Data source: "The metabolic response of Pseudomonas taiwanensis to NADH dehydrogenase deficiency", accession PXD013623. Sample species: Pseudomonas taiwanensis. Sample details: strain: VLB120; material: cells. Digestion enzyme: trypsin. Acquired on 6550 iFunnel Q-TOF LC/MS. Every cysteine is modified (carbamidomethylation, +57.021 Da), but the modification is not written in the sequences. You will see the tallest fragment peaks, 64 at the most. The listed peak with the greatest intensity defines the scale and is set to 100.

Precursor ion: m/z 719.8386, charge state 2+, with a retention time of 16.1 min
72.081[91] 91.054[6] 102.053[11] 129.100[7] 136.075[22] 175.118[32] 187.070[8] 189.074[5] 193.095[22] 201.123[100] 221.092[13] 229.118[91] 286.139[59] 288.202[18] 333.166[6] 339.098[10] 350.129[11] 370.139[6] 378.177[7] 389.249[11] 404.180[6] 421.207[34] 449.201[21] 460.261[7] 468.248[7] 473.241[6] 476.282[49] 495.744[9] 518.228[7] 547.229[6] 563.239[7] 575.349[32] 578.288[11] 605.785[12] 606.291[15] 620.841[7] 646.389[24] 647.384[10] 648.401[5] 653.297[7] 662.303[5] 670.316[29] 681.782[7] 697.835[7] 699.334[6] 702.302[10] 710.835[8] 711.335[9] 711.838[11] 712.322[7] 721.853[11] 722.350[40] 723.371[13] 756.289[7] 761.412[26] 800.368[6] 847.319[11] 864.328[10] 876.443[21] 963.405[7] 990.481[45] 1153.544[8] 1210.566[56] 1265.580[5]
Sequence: VEGYNDDAVSTLR
Match confidence: firm, 99%
Modifications: none
Elemental formula: C60H95N17O24
Error: -7.6 ppm
Share of listed intensity explained: 74%
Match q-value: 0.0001
Observed mass: 1437.663 Da
Order taken from the database: V1-E2
Labelled peaks:
201.123 a2+
72.081 immonium V
229.118 b2+
286.139 b3+
1210.566 y11+
476.282 y4+
990.481 y9+
421.207 a4+
575.349 y5+
175.118 y1+
761.412 y7+
646.389 y6+
193.095 internal GY-CO
136.075 immonium Y
449.201 b4+
876.443 y8+
288.202 y2+
606.291 y11++ iso1
221.092 internal GY
605.785 y11++
711.838 precursor-NH3++ iso1
389.249 y3+
864.328 b8+
495.744 y9++
711.335 precursor-NH3++
187.070 internal EG
710.835 precursor-H2O++
1153.544 y10+
963.405 b9+
563.239 b5+